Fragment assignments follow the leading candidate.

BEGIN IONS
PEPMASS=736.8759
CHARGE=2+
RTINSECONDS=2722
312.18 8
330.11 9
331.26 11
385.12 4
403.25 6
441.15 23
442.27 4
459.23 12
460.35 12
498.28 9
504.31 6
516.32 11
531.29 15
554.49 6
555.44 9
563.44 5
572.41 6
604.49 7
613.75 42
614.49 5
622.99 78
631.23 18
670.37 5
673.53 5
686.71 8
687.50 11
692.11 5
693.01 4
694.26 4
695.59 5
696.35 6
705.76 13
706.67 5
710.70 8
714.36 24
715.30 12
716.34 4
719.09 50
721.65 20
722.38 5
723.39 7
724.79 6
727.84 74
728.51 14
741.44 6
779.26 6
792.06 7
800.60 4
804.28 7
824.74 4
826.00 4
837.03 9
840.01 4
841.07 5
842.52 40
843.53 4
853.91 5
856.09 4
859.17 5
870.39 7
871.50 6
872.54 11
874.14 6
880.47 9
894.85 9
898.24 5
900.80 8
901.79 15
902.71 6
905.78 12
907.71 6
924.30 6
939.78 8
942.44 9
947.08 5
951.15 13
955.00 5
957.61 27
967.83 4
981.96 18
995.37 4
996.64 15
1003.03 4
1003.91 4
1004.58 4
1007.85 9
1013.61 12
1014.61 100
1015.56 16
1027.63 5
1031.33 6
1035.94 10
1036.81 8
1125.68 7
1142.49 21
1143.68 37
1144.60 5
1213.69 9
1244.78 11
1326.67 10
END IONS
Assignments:
ion	m/z
y3 +ALK	331.26
y4 +E	460.35
y5 +A	531.29
y7 +PI	741.44
y8 +T	842.52
y9 +D	957.61
y10 +G	1014.61
y11 +E	1143.68
y12 +T	1244.78
y12(2+)	622.99
b3 +DLT	330.11
b4 +E	459.23
b5 +G	516.32
b6 +D	631.23
b9 +TPI	942.44
b10 +A	1013.61
b11 +E	1142.49
b12 +A	1213.69
b13 +L	1326.67
y7-H2O	723.39
y11-H2O	1125.68
b3-H2O	312.18
b4-H2O	441.15
b5-H2O	498.28
b7-H2O	714.36
parent-H2O(2+)	727.84
b7-H2O+i	715.30
y8+i	843.53
y10+i	1015.56
y11+i	1144.60
Interpretation: DLTEGDTPIAEALK (prob. 99%)
Mods: none; Share of listed intensity explained: 53%; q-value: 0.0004; Protein match: Uncharacterized sugar epimerase YhfK (yhfK, O07609); Organism: Bacillus subtilis; Peptide ends: one end was not made by the enzyme; Stretches of unproven order: D1-L2, P8-I9

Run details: Derived from Bacillus subtilis subsp. subtilis str. 168. Sample details: strain: 168 trp+; material: cells (intracellular proteins); extract: Lys-C digest; method: LTQ Orbitrap Elite, CID. Which fragmentation method? CID. Fragment masses are of low resolution, good to about 0.5 m/z.